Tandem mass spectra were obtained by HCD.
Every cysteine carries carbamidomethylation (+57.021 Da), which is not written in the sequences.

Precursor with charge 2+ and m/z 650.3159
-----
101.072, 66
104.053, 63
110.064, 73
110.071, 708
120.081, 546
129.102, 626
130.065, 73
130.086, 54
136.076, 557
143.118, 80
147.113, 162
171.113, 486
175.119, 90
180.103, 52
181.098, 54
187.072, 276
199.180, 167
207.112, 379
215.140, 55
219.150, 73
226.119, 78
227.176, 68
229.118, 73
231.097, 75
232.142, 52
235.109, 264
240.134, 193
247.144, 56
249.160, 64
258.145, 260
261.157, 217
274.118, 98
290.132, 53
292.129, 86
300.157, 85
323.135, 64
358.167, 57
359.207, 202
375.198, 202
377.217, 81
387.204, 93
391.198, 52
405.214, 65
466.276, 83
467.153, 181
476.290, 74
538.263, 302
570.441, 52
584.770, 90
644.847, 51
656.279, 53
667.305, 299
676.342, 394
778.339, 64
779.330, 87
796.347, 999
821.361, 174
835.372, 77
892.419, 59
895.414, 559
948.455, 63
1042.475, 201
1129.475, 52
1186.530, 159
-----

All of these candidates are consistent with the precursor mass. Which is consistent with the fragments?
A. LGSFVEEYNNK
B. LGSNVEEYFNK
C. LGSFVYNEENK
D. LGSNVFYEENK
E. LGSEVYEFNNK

Choice A (LGSFVEEYNNK). Matched b and y ions by option: 12 for A, 7 for B, 9 for C, 6 for D and 7 for E.

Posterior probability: 0.99
Ion assignments: Imm-F (120.081) | y1-H2O (129.102) | y1-NH3 (130.086) | Imm-Y (136.076) | a2 (143.118) | y1 (147.113) | b2 (171.113) | internal SF-CO (207.112) | internal FV-CO (219.150) | internal VE (229.118) | internal SF (235.109) | b3-H2O (240.134) | internal FV (247.144) | b3 (258.145) | y2 (261.157) | internal GSF-H2O (274.118) | internal GSF (292.129) | y3 (375.198) | a4 (377.217) | b4-H2O (387.204) | internal GSFV (391.198) | b4 (405.214) | y4 (538.263) | y10-H2O²⁺ (584.770) | y5 (667.305) | y6-H2O (778.339) | y6 (796.347) | y7 (895.414) | y8 (1042.475) | y10 (1186.530)